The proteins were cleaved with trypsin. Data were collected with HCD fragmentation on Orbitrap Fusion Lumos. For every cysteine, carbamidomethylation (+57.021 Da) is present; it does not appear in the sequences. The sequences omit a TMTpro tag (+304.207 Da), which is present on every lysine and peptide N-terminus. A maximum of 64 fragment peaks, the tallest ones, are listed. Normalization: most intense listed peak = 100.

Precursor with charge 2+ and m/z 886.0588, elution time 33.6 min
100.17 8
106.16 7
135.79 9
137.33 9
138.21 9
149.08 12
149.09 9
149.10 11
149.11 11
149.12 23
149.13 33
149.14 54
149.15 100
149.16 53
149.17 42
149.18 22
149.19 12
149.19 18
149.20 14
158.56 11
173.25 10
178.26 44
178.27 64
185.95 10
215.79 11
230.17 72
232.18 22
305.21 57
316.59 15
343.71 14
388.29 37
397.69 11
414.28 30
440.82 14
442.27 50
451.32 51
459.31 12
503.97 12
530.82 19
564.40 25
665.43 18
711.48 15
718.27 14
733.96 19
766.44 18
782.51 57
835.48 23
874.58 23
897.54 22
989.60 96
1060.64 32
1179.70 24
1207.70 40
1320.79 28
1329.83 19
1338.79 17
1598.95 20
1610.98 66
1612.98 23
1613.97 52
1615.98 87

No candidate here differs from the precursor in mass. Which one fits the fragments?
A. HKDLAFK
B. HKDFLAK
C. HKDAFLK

HKDAFLK (C). Number of matched b and y ions: 9 for A, 9 for B and 14 for C.

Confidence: almost certain
Peak assignments: 989.60 [b3], 782.51 [y4], 305.21 [intact tag], 451.32 [y1], 442.27 [b1], 1207.70 [b5], 1060.64 [b4], 414.28 [a1], 1320.79 [b6], 564.40 [y2], 874.58 [b2], 897.54 [y5], 1329.83 [y6], 530.82 [b4^2], 766.44 [KDAF internal], 665.43 [y6^2], 711.48 [y3]